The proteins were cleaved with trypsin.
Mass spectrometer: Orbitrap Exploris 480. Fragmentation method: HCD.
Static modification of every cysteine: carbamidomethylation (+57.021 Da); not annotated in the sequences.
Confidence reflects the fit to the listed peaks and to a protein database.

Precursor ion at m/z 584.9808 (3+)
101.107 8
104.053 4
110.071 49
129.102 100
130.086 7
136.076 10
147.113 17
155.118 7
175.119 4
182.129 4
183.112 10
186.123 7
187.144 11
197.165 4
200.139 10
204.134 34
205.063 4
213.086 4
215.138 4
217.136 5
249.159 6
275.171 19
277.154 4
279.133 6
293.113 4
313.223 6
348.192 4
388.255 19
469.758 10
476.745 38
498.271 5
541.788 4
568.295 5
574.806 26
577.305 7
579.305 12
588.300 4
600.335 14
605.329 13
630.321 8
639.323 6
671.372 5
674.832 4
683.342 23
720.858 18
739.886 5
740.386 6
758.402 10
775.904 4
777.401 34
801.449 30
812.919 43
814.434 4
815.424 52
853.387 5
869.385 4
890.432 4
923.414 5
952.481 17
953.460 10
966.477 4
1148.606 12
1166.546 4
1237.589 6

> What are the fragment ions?
147.113 (y1), 204.134 (y2), 275.171 (y3), 388.255 (y4), 600.335 (y6), 671.372 (y7), 758.402 (y8), 815.424 (y9), 952.481 (y10), 476.745 (y10(2+)), 1148.606 (y12), 574.806 (y12(2+)), 639.323 (y13(2+)), 720.858 (y14(2+)), 777.401 (y15(2+)), 812.919 (y16(2+)), 200.139 (b2), 313.223 (b3), 605.329 (b5), 801.449 (b7), 469.758 (b8(2+)), 498.271 (b9(2+)), 541.788 (b10(2+)), 577.305 (b11(2+)), 683.342 (b13(2+)), 739.886 (b14(2+)), 129.102 (y1-H2O), 130.086 (y1-NH3), 186.123 (y2-H2O), 740.386 (y8-H2O), 630.321 (y13-H2O(2+)), 182.129 (b2-H2O), 183.112 (b2-NH3), 588.300 (b5-NH3), 568.295 (b11-H2O(2+)), 674.832 (b13-NH3(2+)), 101.107 (a1), 579.305 (prec-NH3(3+)), 213.086 (internal-PD), 249.159 (internal-LY-CO), 277.154 (internal-LY), 293.113 (internal-YE), 348.192 (internal-ALY), 110.071 (immonium H), 136.076 (immonium Y)

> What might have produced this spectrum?
1. KALYEPVHGSAPDIAGK: 0.99

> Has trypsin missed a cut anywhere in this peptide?
1, namely after K1.

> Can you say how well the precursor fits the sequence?
Against the calculated m/z of 584.9808, the error is 0.0 ppm.